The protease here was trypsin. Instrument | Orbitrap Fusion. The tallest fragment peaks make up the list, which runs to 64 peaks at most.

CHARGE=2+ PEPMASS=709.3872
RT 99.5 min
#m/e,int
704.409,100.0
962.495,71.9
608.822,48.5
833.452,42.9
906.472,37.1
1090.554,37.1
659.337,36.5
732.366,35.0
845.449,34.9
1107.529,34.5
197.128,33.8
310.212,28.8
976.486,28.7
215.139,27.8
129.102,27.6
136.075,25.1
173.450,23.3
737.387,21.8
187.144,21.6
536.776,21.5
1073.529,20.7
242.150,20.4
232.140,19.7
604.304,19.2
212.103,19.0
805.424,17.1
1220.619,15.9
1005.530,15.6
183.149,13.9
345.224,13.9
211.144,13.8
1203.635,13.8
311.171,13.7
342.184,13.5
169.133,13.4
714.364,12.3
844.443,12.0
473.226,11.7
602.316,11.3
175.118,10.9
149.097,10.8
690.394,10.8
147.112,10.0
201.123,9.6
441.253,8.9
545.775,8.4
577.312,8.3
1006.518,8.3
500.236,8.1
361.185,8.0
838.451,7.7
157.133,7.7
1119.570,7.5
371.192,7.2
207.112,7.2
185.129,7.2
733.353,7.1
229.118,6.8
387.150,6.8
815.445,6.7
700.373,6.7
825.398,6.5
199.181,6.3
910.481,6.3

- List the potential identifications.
  LTLQEEPYVLGR
Posterior probability: 0.99

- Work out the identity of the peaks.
  imm. Y = 136.075; y(1) = 175.118; a(2) = 187.144; b(2)-H2O = 197.128; b(2) = 215.139; y(2) = 232.140; internal LQ = 242.150; b(3)-H2O = 310.212; y(3) = 345.224; internal LQE = 371.192; internal QEE = 387.150; internal LQEE = 500.236; y(9)-H2O 2+ = 536.776; y(9) 2+ = 545.775; y(10) 2+ = 602.316; p-H2O 2+ = 700.373; y(6) = 704.409; b(6) = 714.364; y(7)-H2O = 815.445; y(7) = 833.452; y(8) = 962.495; y(9)-NH3 = 1073.529; y(9) = 1090.554; y(10) = 1203.635

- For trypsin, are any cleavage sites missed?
  None were missed.

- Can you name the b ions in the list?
  b2 and b6.

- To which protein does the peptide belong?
  RNA helicase (CLOSTASPAR_00455, C0CU06, [Clostridium] asparagiforme), residues 324 to 335.